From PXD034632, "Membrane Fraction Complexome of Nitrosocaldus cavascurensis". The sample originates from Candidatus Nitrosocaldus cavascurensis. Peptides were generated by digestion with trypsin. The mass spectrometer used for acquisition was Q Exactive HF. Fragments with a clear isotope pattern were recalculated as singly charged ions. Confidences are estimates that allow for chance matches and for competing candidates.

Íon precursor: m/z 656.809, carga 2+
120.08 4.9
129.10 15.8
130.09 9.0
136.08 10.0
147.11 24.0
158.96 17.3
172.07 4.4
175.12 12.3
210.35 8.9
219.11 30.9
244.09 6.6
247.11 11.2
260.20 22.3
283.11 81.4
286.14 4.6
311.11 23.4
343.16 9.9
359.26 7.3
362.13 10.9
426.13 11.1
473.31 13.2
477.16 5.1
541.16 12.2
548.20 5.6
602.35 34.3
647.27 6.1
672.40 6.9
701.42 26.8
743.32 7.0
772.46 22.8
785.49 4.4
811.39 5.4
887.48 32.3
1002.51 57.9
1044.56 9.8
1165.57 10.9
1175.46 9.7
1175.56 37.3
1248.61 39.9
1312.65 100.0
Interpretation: M[Oxidation]YDDAVENVLK
Match probability: 99%
Chemical formula: C56H89N13O21S
Monoisotopic mass: 1311.6017 Da
Matched intensity: 61%
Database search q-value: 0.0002
Protein match: Regulatory protein, ArsR (NCAV_0538, A0A2K5AQ01)
Taxon: Candidatus Nitrosocaldus
Precursor neutral mass: 1311.603 Da
Interpreted peaks:
  129.10 y1-H2O+
  130.09 y1-NH3+
  136.08 immonium Y
  147.11 y1+
  244.09 EN internal
  247.11 b2-CH4SO+
  260.20 y2+
  283.11 a2+
  286.14 DAV internal
  311.11 b2+
  343.16 VEN internal
  359.26 y3+
  362.13 b3-CH4SO+
  426.13 b3+
  473.31 y4+
  477.16 b4-CH4SO+
  541.16 b4+
  548.20 b5-CH4SO+
  602.35 y5+
  647.27 b6-CH4SO+
  701.42 y6+
  772.46 y7+
  887.48 y8+
  1002.51 y9+
  1165.57 y10+